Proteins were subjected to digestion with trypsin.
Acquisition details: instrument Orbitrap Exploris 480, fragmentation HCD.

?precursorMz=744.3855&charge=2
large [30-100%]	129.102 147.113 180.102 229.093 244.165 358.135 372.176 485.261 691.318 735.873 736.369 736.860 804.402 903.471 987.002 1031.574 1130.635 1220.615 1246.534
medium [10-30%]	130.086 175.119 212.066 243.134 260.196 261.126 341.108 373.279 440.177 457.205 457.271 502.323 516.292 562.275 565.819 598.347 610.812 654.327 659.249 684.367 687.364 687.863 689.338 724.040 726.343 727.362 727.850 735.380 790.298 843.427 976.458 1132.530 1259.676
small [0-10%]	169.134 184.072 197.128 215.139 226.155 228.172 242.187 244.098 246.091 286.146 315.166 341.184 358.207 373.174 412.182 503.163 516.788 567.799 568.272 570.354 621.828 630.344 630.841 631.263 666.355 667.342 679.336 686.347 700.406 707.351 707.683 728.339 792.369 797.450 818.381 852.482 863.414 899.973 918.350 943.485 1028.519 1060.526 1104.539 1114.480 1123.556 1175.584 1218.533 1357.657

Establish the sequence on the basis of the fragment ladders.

Precursor neutral mass is 1486.756 Da (m/z 744.3855, charge state 2+).

With water plus a proton (19.018) as the starting point, the y ladder from the C-terminus reads:
y1 175.119: +156.101 = R
y? 562.275: +387.156 = unidentified residues
y? 691.318: +129.043 = E
y? 804.402: +113.084 = L/I
y? 903.471: +99.069 = V
y? 1031.574: +128.103 = K
y? 1130.635: +99.061 = V
y? 1259.676: +129.041 = E
From: last y ion; to: whole peptide (MH+); difference: 228.09 = possibly M + P, or N + N (order not shown)

From the N-terminus, the b series, with one proton (1.007) as its origin:
b2 229.093: +228.086 = possibly M + P, or N + N (order not shown)
b3 358.135: +129.042 = E
b4 457.205: +99.070 = V
b6 684.367: +227.162 = possibly K + V (order not shown)
b7 797.450: +113.083 = L/I

From these steps alone: [228.086 Da]EVKVLE[387.156 Da]R. L is written for L/I.

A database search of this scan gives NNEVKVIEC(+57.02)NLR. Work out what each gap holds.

228.086 = NN (calculated 228.086)
387.156 = C(+57.02)NL (calculated 387.158)
The whole peptide comes to 1486.756 Da, against 1486.756 measured.

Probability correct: 99%
Matched peaks: 175.12 (y1 +R) | 562.28 (y4 +C(+57.02)NL) | 691.32 (y5 +E) | 804.40 (y6 +I) | 903.47 (y7 +V) | 1031.57 (y8 +K) | 1130.64 (y9 +V) | 565.82 (y9++) | 1259.68 (y10 +E) | 630.34 (y10++) | 687.36 (y11++ +N) | 229.09 (b2 +NN) | 358.14 (b3 +E) | 457.21 (b4 +V) | 684.37 (b6 +KV) | 797.45 (b7 +I) | 621.83 (y10-NH3++) | 212.07 (b2-NH3) | 341.11 (b3-NH3) | 440.18 (b4-NH3) | 568.27 (b5-NH3) | 666.36 (b6-H2O) | 667.34 (b6-NH3) | 735.38 (p-H2O++) | 735.87 (p-NH3++) | 215.14 (int(IE-CO)) | 228.17 (int(VK)) | 243.13 (int(IE)) | 630.84 (y10++ M+1) | 687.86 (y11++ M+1) | 736.37 (p-NH3++ M+1)